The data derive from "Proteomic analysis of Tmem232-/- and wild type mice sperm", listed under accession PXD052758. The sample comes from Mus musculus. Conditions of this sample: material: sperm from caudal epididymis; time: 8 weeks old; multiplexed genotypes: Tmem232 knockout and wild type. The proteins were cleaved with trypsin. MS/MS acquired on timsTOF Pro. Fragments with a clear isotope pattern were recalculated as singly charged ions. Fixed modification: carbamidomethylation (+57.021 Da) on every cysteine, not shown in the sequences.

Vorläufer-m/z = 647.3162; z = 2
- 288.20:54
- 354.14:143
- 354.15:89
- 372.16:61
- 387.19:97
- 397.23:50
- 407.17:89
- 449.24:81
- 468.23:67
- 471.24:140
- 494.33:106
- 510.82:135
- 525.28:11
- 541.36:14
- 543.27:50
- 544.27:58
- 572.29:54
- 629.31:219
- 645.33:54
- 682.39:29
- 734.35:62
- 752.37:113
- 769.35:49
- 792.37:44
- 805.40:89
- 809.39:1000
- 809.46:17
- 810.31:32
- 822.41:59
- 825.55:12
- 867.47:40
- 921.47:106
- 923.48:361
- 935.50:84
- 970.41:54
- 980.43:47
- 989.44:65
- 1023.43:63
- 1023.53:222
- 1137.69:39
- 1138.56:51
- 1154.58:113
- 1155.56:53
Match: (ac)-PMTLGYWDIR (99%)
Modifications: acetylation on the N-terminus | Elemental formula: C60H88N14O16S | Precursor error: -3.5 ppm | Explained intensity: 42% | Observed mass: 1292.618 Da
Fragment assignments:
- 809.39: y6
- 1023.53: y8
- 1154.58: y9
- 752.37: y5
- 354.15: b3-H2O
- 407.17: int(GYW)
- 372.16: b3
- 572.29: y4-NH3
- 288.20: y2
- 792.37: y6-NH3